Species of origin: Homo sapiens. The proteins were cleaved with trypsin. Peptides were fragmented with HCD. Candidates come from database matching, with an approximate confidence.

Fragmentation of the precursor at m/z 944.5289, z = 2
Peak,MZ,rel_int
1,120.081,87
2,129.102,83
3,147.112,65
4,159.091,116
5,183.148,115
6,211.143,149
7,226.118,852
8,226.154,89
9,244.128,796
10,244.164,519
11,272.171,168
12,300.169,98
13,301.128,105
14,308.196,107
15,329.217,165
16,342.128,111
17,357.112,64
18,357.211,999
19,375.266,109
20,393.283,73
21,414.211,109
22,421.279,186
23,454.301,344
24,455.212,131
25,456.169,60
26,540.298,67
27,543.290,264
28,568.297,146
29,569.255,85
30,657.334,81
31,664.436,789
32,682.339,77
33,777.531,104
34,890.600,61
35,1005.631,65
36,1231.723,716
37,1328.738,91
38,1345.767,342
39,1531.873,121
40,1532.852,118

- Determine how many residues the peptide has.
  16 amino acid residues.

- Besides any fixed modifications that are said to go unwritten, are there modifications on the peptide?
  Yes, the peptide carries carbamylation on the N-terminus.

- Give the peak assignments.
  y1 +K (147.112), y2 +P (244.164), y4 +PI (454.301), y6 +PL (664.436), y8 +LI (890.600), y9 +D (1005.631), y11 +PE (1231.723), y12 +N (1345.767), b2 +[Carbamyl]-TV (244.128), b3 +L (357.211), b4 +W (543.290), b5 +N (657.334), y1-H2O (129.102), y2-H2O (226.154), y12-NH3 (1328.738), b2-H2O (226.118), a3 (329.217), int(IP-CO) (183.148), int(IP) (211.143), int(LW) (300.169), int(WN) (301.128), int(PLP) (308.196), int(PED) (342.128), int(LWN) (414.211), int(IPLP) (421.279), int(PEDL) (455.212), int(NPED) (456.169), int(PEDLI) (568.297), immonium W (159.091)

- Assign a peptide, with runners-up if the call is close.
  [Carbamyl]-TVLWNPEDLIPLPIPK (firm)

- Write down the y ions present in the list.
  y1, y2, y4, y6, y8, y9, y11 and y12.

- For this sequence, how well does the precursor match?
  Expected m/z 944.5326; deviation -3.9 ppm.

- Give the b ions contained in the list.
  b2, b3, b4 and b5.

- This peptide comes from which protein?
  Zinc finger CCCH domain-containing protein 4 (ZC3H4, Q9UPT8), residues 976 to 991.